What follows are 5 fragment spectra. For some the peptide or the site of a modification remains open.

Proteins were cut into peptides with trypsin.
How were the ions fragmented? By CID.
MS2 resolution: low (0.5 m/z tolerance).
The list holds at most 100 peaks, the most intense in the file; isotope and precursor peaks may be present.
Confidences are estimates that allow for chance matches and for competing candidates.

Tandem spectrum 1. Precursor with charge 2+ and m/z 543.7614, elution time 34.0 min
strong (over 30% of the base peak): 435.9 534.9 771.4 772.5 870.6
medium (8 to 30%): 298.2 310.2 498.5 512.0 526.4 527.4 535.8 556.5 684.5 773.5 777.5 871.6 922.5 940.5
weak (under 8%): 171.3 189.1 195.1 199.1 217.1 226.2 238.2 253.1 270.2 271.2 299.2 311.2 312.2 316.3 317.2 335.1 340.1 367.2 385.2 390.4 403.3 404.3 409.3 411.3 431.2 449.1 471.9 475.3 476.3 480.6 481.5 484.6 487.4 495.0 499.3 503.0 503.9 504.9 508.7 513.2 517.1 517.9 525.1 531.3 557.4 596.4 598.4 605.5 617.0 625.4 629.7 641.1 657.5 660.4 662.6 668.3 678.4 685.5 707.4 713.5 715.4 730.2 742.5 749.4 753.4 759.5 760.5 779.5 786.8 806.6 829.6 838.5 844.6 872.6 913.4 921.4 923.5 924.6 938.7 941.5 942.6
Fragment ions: 310.2 y2 | 409.3 y3 | 556.5 y4 | 684.5 y5 | 771.4 y6 | 870.6 y7 | 435.9 y7^2 | 217.1 b2 | 316.3 b3 | 403.3 b4 | 531.3 b5 | 678.4 b6 | 777.5 b7 | 940.5 b8 | 298.2 b3-H2O | 385.2 b4-H2O | 660.4 b6-H2O | 759.5 b7-H2O | 922.5 b8-H2O | 189.1 a2 | 534.9 parent-H2O^2 | 404.3 b4 13C | 557.4 y4 13C | 685.5 y5 13C | 772.5 y6 13C | 871.6 y7 13C | 941.5 b8 13C
Match: N(+0.98)TVSQM(+15.99)VYK (98%)
Theoretical neutral mass: 1085.5063 Da
Backbone bonds with an ion: 7 of 8
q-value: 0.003

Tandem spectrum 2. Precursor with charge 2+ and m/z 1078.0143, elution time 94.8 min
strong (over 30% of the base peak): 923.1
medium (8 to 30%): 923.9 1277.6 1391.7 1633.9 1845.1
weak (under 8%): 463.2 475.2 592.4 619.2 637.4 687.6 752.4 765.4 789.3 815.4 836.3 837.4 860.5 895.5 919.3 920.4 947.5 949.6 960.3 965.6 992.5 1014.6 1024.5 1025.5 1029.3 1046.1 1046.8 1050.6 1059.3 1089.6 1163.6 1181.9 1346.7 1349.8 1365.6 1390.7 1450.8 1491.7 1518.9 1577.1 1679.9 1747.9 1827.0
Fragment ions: 765.4 y6 | 836.3 y7 | 949.6 y8 | 1050.6 y9 | 1163.6 y10 | 1277.6 y11 | 1518.9 y14 | 1747.9 y17 | 1845.1 y18 | 923.1 y18^2 | 637.4 b6 | 992.5 b10 | 1390.7 b14 | 1491.7 b15 | 1827.0 y18-H2O | 619.2 b6-H2O | 789.3 b8-H2O | 860.5 b9-H2O | 1679.9 a17
Match: YM(+15.99)PN(+0.98)GGAVANITLATSESWR (95%)
Theoretical neutral mass: 2154.0052 Da
Backbone bonds with an ion: 10 of 19

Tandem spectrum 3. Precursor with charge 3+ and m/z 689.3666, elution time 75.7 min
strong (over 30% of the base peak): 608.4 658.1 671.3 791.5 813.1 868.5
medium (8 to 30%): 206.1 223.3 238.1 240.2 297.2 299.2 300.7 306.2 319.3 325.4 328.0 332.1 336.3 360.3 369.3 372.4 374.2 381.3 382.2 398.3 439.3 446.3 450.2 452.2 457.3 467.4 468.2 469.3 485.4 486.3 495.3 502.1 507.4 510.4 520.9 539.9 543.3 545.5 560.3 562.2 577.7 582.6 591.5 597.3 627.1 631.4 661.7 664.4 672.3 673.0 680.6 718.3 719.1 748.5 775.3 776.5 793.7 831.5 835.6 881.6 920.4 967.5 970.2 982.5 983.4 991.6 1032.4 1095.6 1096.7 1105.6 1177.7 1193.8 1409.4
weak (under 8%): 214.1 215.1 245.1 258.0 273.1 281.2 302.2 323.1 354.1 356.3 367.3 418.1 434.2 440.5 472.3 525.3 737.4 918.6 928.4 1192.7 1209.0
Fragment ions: 631.4 y6 | 718.3 y7 | 918.6 y9 | 791.5 y15^2 | 868.5 y17^2 | 748.5 b7 | 258.0 y2-NH3 | 737.4 b15-H2O^2 | 831.5 y8 or b8-H2O
Match: VKTPGHQTQIGSLSGGNQQK isolated at M+1 (99%)
Theoretical neutral mass: 2064.0712 Da
Backbone bonds with an ion: 6 of 19

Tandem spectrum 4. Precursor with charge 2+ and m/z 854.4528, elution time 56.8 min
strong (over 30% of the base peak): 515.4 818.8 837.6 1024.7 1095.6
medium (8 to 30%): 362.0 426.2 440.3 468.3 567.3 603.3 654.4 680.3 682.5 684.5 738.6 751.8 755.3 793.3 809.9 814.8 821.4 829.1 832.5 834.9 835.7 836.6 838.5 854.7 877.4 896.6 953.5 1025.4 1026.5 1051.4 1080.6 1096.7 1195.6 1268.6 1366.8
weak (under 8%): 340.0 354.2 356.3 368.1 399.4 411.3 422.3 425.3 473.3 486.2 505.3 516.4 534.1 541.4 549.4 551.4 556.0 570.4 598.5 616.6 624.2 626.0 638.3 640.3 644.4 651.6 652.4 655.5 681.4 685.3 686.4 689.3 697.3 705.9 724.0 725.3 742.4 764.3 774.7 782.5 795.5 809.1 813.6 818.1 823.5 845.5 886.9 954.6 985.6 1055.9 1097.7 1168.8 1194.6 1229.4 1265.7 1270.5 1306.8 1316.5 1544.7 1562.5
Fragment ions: 440.3 y4 | 541.4 y5 | 598.5 y6 | 896.6 y9 | 953.5 y10 | 1024.7 y11 | 1095.6 y12 | 1194.6 y13 | 818.8 y17^2 | 684.5 b7 | 1268.6 b14 | 422.3 y4-H2O | 638.3 y7-NH3 | 468.3 y10-H2O^2 | 368.1 b4-H2O | 1544.7 b17-NH3 | 486.2 a5 | 755.3 b8 or y16^2 | 845.5 parent-H2O^2 | 685.3 b7 13C | 954.6 y10 13C | 1096.7 y12 13C
Match: AQN(+0.98)AQVAAGQLGGTPPVK (50%); else AQNAQ(+0.98)VAAGQLGGTPPVK (25%); else AQ(+0.98)NAQVAAGQLGGTPPVK (15%)
The fragments leave the site open.

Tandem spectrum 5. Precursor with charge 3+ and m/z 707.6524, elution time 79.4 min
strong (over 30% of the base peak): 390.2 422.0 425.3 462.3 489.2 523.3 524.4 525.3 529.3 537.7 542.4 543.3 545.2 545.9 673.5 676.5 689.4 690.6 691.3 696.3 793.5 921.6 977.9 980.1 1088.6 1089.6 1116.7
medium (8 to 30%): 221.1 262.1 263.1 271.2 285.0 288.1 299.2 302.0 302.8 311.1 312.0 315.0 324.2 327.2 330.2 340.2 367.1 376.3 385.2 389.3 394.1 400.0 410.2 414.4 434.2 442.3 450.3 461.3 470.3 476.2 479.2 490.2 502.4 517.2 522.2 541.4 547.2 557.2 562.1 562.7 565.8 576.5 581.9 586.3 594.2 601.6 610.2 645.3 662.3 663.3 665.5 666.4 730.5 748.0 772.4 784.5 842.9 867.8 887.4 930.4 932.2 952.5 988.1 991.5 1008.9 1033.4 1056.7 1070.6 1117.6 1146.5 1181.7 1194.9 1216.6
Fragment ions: 288.1 y2 | 389.3 y3 | 691.3 y6 | 263.1 b2 | 594.2 b9^2 | 271.2 y2-NH3
Match: DM(+15.99)VMDFFREN(+0.98)QSNTTIR (25%)